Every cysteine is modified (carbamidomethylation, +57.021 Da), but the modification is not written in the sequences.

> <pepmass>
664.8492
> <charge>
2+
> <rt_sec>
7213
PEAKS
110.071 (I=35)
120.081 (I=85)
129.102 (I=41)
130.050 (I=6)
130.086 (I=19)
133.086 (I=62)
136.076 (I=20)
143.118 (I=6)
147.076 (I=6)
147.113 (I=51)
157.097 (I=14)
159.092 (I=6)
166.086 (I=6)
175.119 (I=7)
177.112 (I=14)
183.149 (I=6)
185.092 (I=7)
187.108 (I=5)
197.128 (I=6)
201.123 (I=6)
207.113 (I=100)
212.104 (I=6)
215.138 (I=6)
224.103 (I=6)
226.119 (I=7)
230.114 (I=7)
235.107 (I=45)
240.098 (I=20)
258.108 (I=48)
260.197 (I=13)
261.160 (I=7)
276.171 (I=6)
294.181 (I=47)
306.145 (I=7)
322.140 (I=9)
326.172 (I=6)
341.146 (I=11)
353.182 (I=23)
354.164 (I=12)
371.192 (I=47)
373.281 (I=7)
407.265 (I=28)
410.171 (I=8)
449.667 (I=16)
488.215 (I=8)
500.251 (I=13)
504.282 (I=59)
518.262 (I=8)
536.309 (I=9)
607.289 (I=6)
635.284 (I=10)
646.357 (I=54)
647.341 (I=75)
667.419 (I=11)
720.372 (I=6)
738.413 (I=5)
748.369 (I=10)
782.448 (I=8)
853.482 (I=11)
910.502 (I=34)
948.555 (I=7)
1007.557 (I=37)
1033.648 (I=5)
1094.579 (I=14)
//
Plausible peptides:
* SFSPGADFFLLK	99%
Chemical formula: C65H93N13O17 | Calculated monoisotopic mass: 1327.6812 Da | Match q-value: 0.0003 | Source protein: A-type potassium channel modulatory protein DPP6 (DPP6, P42659) | Protein positions: 540-551 | Protein's organism: Bos taurus | Measured neutral mass: 1327.684 Da
Ion assignments: a2 = 207.113, immonium F = 120.081, y9++ = 504.282, y1 = 147.113, b2 = 235.107, y1-H2O = 129.102, y9 = 1007.557, y8 = 910.502, y1-NH3 = 130.086, y10 = 1094.579, y2 = 260.197, y7 = 853.482, y5 = 667.419, int. PGAD = 341.146, int. PGADFF = 635.284, b3 = 322.140, y6 = 782.448, int. PGADF = 488.215, int. DFF = 410.171, y3 = 373.281, int. PGA = 226.119

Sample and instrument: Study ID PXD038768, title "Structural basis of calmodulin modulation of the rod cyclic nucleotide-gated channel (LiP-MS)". The specimen is from Bos taurus. Limited proteolysis coupled to mass spectrometry (LiP-MS) was used to map structural changes in the rod cyclic nucleotide-gated channel when it binds calmodulin, directly in native bovine rod outer segment membranes. Membrane suspensions were incubated with increasing amounts of calmodulin (0-3 ug) and briefly digested with proteinase K (LiP), or mock-treated with water as trypsin-only controls, in quadruplicates. Experimental condition: material: rod outer segment membranes. Protein digestion was performed with trypsin. These are HCD spectra acquired on Orbitrap Exploris 480.